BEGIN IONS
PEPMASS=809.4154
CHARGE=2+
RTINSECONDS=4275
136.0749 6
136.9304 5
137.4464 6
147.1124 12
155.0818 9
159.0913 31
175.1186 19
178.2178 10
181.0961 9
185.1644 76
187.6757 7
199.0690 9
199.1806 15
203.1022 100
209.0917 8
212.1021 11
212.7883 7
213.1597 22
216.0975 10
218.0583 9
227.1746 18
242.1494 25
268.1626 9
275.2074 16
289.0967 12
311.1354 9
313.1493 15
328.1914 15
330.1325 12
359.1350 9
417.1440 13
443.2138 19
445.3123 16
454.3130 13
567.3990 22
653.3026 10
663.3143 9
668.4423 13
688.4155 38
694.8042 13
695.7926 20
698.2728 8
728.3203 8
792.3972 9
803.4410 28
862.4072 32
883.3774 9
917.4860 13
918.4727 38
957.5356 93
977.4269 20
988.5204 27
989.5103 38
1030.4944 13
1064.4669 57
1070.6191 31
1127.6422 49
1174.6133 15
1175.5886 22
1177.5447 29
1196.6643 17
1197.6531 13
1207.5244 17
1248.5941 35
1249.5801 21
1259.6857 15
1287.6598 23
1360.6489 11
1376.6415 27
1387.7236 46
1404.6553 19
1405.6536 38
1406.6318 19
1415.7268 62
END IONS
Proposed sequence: RLLALTSSDLGC[Carbamidomethyl]QPS (very strong, 99%)
Modified residues: carbamidomethylation on C12
Molecular formula: C67H116N20O24S
Share of listed intensity explained: 26%
Bonds covered: 8 of 14
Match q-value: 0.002
Protein: Transmembrane protein 192 (TMEM192, Q8IY95)
Position in protein: 255-269
Taxon: Homo sapiens
Measured neutral mass: 1616.816 Da
Order taken from the database: R1-A4, S7-D9, P14-S15
Annotation:
y2	203.1022
b4	454.3130
b5	567.3990
b6	668.4423
b9	957.5356
b10	1070.6191
b11	1127.6422
b12	1287.6598
b13	1415.7268
y3-H2O	313.1493

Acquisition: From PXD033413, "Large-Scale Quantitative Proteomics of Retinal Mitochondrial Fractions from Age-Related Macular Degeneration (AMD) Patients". The sample under study is from Homo sapiens. Sample conditions: material: retinal pigment epithelium, organelle-enriched fraction; clinical group: no AMD (Minnesota Grading System stage 1). Digestion was done with trypsin. Measurements were performed with Orbitrap Fusion Lumos as the instrument.